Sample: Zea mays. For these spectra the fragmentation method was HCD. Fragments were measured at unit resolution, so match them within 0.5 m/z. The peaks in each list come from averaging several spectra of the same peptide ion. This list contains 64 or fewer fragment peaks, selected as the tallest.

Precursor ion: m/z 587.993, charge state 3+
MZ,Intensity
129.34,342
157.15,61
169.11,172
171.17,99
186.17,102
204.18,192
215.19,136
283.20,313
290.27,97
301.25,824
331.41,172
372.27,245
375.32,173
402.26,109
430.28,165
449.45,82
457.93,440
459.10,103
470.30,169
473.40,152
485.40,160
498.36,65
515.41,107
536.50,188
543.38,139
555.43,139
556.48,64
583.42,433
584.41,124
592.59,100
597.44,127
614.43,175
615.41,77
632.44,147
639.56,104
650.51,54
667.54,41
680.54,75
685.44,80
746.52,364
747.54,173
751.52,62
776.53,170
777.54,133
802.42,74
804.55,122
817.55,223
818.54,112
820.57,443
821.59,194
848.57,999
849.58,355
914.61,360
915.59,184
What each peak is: y2 = 204.18; y3 = 301.25; y4 = 372.27; y5 = 485.40; y6 = 632.44; y7 = 746.52; y8 = 817.55; y9 = 914.61; y9²⁺ = 457.93; b4 = 470.30; b5 = 583.42; b6 = 680.54; b8 = 848.57; b9²⁺ = 473.40; b12²⁺ = 639.56; y2-H2O = 186.17; y6-H2O = 614.43; a2 = 171.17; a5 = 555.43; b5 13C = 584.41; y7 13C = 747.54; y8 13C = 818.54; b8 13C = 849.58; y9 13C = 915.59
Proposed peptide: TPDRLPPAPANFIAPGK
Probability: 99%
Chemical formula: C81H128N22O22
Monoisotopic mass: 1760.9574 Da
Intensity explained: 60%